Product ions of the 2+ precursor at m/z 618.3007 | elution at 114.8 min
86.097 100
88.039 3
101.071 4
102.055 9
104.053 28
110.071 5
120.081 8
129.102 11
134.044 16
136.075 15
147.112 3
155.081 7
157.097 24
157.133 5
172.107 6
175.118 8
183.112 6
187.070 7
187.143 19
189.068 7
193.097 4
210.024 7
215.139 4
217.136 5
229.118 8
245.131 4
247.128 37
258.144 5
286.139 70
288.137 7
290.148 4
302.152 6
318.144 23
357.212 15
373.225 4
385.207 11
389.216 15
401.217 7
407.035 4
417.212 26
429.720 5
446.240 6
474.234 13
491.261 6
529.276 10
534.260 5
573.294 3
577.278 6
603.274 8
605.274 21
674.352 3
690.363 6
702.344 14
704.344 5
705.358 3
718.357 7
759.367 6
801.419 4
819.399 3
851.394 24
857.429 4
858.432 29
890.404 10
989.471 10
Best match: VGEVPGYVGMLD
Estimated confidence: 99%
Competing matches: none
Modified residues: none | Theoretical neutral mass: 1234.5904 Da | Share of listed intensity explained: 74% | Protein: Probable glutathione S-transferase (PA1655, Q9I370) | Position in protein: 189-200 | Organism: Pseudomonas aeruginosa | Neutral mass: 1234.587 Da
Annotated peaks: immonium L/I 86.097, immonium D 88.039, immonium E 102.055, immonium M 104.053, a2 129.102, y1 134.044, immonium Y 136.075, int(PG) 155.081, b2 157.097, int(GE) 187.070, int(GM) 189.068, int(ML-CO) 217.136, y2-H2O 229.118, int(ML) 245.131, y2 247.128, a3 258.144, b3 286.139, int(VGM) 288.137, int(GML) 302.152, int(PGY) 318.144, a4 357.212, b4 385.207, int(VPGY) 417.212, int(PGYVG) 474.234, y5 534.260, int(PGYVGM) 605.274, a7 674.352, b7 702.344, b8 801.419, y8 851.394, b9 858.432, b10 989.471

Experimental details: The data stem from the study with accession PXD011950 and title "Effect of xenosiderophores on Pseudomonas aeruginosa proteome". Taxonomy: Pseudomonas aeruginosa PAO1. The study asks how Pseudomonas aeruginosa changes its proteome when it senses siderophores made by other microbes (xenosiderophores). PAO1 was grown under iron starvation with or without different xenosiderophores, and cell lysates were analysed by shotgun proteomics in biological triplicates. Sample conditions: strain: PAO1; material: cell lysate; medium: iron-starvation medium. The proteins were cleaved with trypsin. Instrument: Q Exactive.